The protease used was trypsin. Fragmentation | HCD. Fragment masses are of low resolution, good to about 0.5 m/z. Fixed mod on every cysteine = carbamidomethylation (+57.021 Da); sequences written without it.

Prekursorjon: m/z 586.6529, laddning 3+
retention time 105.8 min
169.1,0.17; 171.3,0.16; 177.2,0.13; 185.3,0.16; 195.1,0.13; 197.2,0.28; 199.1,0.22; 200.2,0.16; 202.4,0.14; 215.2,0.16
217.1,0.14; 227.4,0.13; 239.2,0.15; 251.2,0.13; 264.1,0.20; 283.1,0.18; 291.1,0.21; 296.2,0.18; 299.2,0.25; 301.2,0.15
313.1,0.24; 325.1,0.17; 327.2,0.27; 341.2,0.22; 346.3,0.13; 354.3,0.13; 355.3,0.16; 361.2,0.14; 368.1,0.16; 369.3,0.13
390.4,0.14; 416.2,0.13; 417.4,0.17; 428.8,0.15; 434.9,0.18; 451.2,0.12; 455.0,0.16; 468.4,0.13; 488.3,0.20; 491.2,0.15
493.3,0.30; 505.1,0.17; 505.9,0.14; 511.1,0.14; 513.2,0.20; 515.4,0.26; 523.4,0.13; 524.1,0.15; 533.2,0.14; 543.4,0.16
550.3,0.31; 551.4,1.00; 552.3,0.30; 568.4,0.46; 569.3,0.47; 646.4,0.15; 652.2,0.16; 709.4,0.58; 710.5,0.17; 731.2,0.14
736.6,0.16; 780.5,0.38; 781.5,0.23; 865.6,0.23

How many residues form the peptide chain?
Length: 16 residues.

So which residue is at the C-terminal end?
Arginine (R)

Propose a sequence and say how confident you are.
1) IIAPVIEELAGQYEGR - 99%

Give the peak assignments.
709.4 → y6
780.5 → y7
865.6 → b8
781.5 → y7 iso1
710.5 → y6 iso1
736.6 → b7
652.2 → y5
361.2 → y3
731.2 → y13(2+)
227.4 → b2